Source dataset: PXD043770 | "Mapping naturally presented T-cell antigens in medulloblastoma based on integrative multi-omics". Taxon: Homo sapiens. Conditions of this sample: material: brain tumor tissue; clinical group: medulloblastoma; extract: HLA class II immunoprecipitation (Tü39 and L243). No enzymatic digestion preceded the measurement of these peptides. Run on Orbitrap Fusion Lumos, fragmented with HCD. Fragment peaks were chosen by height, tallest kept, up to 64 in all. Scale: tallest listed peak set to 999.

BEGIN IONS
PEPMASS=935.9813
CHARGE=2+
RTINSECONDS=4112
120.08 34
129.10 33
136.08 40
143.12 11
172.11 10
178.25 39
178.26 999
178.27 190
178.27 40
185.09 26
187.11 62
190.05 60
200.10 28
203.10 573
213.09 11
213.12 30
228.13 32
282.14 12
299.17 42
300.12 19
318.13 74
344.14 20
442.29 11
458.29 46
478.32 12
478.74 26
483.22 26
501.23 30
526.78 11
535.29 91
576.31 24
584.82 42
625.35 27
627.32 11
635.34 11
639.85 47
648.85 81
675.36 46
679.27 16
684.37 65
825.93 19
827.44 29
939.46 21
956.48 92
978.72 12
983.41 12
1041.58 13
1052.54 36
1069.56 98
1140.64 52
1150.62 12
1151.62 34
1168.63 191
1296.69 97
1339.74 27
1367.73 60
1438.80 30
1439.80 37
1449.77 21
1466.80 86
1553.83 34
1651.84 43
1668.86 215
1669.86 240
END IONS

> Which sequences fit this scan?
1. QNVERLSELVQAVSDPS: 99%

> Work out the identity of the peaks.
172.11 int. QA-CO; 185.09 y2-H2O; 187.11 int. VS; 200.10 int. QA; 203.10 y2; 213.09 int. DP; 228.13 int. VQ; 299.17 int. VQA; 300.12 y3-H2O; 318.13 y3; 478.74 b8++; 526.78 b9-NH3++; 535.29 b9++; 576.31 b10-NH3++; 584.82 b10++; 627.32 b5; 639.85 b11-H2O++; 648.85 b11++; 675.36 b12-H2O++; 684.37 b12++; 825.93 b15-H2O++; 827.44 b7; 939.46 b8-NH3; 956.48 b8; 1052.54 b9-NH3; 1069.56 b9; 1140.64 a10; 1150.62 b10-H2O; 1151.62 b10-NH3; 1168.63 b10; 1296.69 b11; 1339.74 a12; 1367.73 b12; 1438.80 a13; 1439.80 a13 isotope; 1449.77 b13-NH3; 1466.80 b13; 1553.83 b14; 1651.84 b15-NH3; 1668.86 b15; 1669.86 b15 isotope

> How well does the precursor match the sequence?
The theoretical m/z is 935.9789, which gives an error of +2.6 ppm.

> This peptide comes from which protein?
Tripeptidyl-peptidase 1 (TPP1, O14773), residues 56 to 72.

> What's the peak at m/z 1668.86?
Assignment for m/z 1668.86: b15, i.e. the first 15 residues (QNVERLSELVQAVSD), charge 1+.